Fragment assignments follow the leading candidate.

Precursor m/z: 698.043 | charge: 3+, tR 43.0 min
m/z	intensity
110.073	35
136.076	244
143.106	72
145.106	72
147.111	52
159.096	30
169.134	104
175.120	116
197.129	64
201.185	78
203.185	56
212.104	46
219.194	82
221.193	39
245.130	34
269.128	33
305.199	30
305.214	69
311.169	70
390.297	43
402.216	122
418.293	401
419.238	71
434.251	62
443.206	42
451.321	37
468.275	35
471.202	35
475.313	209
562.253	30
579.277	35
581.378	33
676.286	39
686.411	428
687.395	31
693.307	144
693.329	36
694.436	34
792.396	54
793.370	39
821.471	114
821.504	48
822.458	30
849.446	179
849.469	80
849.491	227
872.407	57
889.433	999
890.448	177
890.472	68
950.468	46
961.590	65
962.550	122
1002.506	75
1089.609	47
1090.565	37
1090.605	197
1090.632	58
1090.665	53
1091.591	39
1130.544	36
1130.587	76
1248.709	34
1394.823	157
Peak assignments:
mz,ion
175.120,y1 +R
419.238,y3 +PF
579.277,y4 +C[Carbamidomethyl]
693.307,y5 +N
792.396,y6 +V
889.433,y7 +P
1002.506,y8 +I
1130.587,y9 +Q
418.293,b1 +[iTRAQ8plex]-L
475.313,b2 +G
686.411,b4 +PN
849.469,b5 +Y
962.550,b6 +L
1090.632,b7 +Q
402.216,y3-NH3
562.253,y4-NH3
676.286,y5-NH3
872.407,y7-NH3
390.297,a1
169.134,int(PV-CO)
197.129,int(PV)
212.104,int(PN)
311.169,int(PVN)
471.202,int(PVNC[Carbamidomethyl])
136.076,immonium Y
Assignment: [iTRAQ8plex]-LGPNYLQIPVNC[Carbamidomethyl]PFR (very strong)
Molecular formula: C89[13C]7H150N25[15N]O24S; Share of listed intensity explained: 59%; Bond coverage: 12 of 14; Organism: Felis catus; Measured neutral mass: 2091.107 Da

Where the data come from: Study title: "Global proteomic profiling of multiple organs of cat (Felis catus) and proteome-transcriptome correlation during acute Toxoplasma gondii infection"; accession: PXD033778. This one is from Felis catus. Experimental condition: time: 7 days post-infection. Digestion of the proteins employed trypsin. Note that the instrument was TripleTOF 5600.